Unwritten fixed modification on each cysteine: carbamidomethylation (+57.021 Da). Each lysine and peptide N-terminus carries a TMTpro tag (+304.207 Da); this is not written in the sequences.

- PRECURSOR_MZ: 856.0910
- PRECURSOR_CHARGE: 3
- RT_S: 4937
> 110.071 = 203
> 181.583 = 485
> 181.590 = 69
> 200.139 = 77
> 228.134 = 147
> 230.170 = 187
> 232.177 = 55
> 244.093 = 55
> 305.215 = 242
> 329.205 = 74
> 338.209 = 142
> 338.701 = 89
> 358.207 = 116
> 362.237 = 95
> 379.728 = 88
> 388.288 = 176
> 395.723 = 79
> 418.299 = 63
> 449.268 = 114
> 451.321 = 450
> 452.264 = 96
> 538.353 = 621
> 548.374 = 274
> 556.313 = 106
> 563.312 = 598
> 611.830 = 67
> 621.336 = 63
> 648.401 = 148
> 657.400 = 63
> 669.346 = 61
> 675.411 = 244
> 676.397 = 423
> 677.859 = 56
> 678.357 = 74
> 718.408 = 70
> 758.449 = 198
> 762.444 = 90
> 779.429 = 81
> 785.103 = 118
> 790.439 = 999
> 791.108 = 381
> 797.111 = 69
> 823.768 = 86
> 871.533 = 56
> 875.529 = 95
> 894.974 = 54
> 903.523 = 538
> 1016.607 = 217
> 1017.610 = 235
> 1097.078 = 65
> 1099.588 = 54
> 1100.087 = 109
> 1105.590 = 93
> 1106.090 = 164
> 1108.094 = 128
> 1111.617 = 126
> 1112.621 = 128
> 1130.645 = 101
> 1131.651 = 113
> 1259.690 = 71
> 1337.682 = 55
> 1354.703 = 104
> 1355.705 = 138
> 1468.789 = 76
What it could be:
1. GSNINIINEGS[Phospho]NLT[Phospho]HSK, firm, 99%
Mods: phosphorylation on S11 and phosphorylation on T14
Molecular formula: C90[13C]14H176N26[15N]4O40P2
Precursor mass error: +1.0 ppm
Source protein: Kelch domain-containing protein, putative (PF3D7_1468100, Q8IKF6)
Position in protein: 195-211
Precursor neutral mass: 2565.251 Da
Order not shown by the fragments: G10-T14
Identified fragments: imm H 110.07, int NI-CO 200.14, int NI 228.13, int NE 244.09, whole tag 305.22, y3-H2O++ 329.21, y3++ 338.21, b1 362.24, y4-H3PO4++ 379.73, b2 449.27, y1 451.32, y2 538.35, b3 563.31, a4 648.40, y3-H2O 657.40, y3 675.41, b4 676.40, y4-H3PO4 758.45, a5 762.44, b5 790.44, y5-H3PO4 871.53, a6 875.53, b6 903.52, b7 1016.61, b7 13C 1017.61, b8 1130.65, b8 13C 1131.65, b9 1259.69

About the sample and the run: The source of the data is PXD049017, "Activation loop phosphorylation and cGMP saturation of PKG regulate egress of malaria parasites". The sample is from Plasmodium falciparum 3D7. Sample details: strain: 3D7; material: schizonts; treatment: compound 2 for 2 h then washout for 15 min; extract: phosphopeptides (SMOAC TiO2 and Fe-NTA), high pH reversed-phase fraction; tmt mix: PKG-GFP control, pkg T695A and pkg T695E lines (rapamycin treated), 3 biological x 2 technical replicates; fraction: 4. enzyme=trypsin. Instrument: Orbitrap Eclipse (fragmentation by HCD).